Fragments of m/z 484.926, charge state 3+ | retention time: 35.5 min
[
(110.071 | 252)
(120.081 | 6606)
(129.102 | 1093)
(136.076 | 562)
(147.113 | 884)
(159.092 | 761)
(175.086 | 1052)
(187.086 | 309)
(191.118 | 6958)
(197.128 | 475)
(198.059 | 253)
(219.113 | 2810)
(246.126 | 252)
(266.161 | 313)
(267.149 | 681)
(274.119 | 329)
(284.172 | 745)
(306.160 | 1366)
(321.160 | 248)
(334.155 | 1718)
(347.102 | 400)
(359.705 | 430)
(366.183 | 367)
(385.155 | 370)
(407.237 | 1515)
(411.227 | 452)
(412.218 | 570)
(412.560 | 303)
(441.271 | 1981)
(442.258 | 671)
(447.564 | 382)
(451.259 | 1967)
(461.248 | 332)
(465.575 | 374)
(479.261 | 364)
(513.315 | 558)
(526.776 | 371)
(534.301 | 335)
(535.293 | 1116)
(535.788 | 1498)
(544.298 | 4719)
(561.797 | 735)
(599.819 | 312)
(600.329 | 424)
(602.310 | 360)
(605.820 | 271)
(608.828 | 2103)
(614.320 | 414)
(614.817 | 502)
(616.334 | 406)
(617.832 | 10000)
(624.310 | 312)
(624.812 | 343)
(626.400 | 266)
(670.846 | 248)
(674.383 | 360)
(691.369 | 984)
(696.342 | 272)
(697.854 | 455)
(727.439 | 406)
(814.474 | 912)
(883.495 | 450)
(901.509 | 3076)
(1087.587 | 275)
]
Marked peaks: 110.071: imm H; 120.081: imm F; 129.102: y1-H2O; 147.113: y1; 159.092: imm W; 191.118: a2; 219.113: b2; 246.126: int WS-CO; 266.161: y2-H2O; 267.149: y2-NH3; 274.119: int WS; 284.172: y2; 306.160: int FW-CO; 334.155: int FW; 366.183: b3; 442.258: y8-H2O^2; 451.259: y8^2; 461.248: y11^3; 513.315: y4; 535.293: y9-H2O^2; 535.788: y9-NH3^2; 544.298: y9^2; 608.828: y10-H2O^2; 617.832: y10^2; 626.400: y5; 691.369: y11^2; 814.474: y7; 883.495: y8-H2O; 901.509: y8; 1087.587: y9
Shortlist:
#1 AFFWSSTLTKHK, firm, 99%
Mods: none | Calculated monoisotopic mass: 1451.7561 Da | Intensity explained: 77% | Cleavages seen: 9 of 11 | Precursor neutral mass: 1451.756 Da

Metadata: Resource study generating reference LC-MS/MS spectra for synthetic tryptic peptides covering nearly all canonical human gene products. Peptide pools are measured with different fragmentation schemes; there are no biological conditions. Recorded for this sample: run type: standard. MS/MS fragmentation: HCD. Material: synthetic peptides.